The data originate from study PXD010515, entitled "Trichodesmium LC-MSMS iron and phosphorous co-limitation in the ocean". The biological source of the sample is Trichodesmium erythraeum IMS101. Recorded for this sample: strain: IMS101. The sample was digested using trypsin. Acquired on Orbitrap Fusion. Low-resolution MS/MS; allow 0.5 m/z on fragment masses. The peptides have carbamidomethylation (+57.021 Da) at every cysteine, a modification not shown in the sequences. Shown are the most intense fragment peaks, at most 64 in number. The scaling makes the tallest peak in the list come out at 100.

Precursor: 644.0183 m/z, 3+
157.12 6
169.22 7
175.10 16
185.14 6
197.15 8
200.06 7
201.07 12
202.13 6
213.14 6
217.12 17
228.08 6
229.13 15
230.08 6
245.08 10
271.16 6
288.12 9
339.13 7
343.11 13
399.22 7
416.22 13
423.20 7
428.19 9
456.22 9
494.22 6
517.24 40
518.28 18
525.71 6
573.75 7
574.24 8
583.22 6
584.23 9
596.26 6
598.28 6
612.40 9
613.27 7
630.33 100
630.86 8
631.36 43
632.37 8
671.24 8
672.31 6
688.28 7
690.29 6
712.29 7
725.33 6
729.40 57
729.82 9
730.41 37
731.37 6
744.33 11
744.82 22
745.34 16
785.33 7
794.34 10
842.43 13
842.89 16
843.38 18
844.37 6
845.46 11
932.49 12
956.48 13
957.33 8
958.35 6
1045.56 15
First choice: VENLQSAMTNLVLTQIR [almost certain]
Chemical formula: C82H144N24O27S; Calculated monoisotopic mass: 1929.0353 Da; Error: -1.2 ppm; Share of listed intensity explained: 50%; Source protein: SPFH domain, Band 7 family protein (Tery_1952, Q113W9); Position in protein: 103-119; Taxon: Trichodesmium erythraeum; Order not fixed by the main ion series: V1-E2, A7-T9
Ions assigned: 630.33 y5, 729.40 y6, 517.24 y4, 518.28 y4 isotope, 175.10 y1, 229.13 b2, 842.43 y7, 343.11 b3, 416.22 y3, 956.48 y8, 201.07 a2, 794.34 y14++, 456.22 b4, 612.40 y5-H2O, 288.12 y2, 428.19 a4 or b8-H2O++, 584.23 b5, 671.24 b6, 630.86 y11++, 957.33 y8 isotope, 399.22 y3-NH3, 157.12 y1-H2O, 271.16 y2-NH3, 725.33 b7-NH3